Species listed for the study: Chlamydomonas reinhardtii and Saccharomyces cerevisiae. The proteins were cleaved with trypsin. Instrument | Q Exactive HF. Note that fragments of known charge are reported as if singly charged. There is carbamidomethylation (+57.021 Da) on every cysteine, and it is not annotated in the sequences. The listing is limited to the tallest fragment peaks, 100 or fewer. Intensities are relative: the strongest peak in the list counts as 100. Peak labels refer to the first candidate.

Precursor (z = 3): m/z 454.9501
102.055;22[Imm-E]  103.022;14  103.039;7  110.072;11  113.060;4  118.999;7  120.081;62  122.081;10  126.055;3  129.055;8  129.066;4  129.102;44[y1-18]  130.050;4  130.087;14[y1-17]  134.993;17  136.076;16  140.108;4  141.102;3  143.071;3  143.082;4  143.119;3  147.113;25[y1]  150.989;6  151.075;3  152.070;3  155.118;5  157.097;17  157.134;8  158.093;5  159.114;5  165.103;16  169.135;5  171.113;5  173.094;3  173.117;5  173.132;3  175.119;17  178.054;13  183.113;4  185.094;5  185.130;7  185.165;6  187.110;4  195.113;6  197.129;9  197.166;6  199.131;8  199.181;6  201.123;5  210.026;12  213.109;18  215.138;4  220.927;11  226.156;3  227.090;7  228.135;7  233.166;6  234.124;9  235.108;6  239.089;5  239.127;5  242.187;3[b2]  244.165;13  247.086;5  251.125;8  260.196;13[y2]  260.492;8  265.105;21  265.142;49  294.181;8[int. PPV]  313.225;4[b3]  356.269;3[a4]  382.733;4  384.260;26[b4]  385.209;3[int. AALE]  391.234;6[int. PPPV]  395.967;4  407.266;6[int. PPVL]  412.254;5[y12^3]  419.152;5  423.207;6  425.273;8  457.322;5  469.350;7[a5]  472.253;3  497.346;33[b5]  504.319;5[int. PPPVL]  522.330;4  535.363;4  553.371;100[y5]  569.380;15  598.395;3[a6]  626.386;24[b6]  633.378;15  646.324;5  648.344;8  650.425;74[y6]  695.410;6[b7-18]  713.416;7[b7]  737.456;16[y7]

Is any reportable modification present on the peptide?
No modifications to list.

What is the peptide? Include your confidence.
KLAALESPPPVLK
Certainty: firm